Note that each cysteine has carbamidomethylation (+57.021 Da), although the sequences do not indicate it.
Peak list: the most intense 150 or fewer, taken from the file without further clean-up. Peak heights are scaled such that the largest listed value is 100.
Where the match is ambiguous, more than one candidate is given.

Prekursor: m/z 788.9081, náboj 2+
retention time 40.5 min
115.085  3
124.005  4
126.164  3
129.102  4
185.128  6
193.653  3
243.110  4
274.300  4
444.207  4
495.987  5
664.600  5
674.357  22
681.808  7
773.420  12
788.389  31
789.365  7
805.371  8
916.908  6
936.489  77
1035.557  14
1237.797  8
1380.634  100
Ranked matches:
#1 ALDNQVYVASAQAAR 90%
Mods: none; Monoisotopic mass: 1575.8005 Da; Mass error: +0.7 ppm; Share of listed intensity explained: 40%; Bond coverage: 5 of 14; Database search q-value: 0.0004; Species: Paramecium tetraurelia; Measured neutral mass: 1575.802 Da; Order not shown by the fragments: A1-L2, D3-Q5, A9-R15
Peaks accounted for: 185.128 [b2] | 243.110 [int NQ] | 674.357 [y7] | 773.420 [y8] | 936.489 [y9] | 1035.557 [y10]

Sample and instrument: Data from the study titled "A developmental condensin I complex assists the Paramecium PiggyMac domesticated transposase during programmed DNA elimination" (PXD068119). Source species: Paramecium tetraurelia. Digestion protease: trypsin. Acquisition was done on timsTOF Pro 2.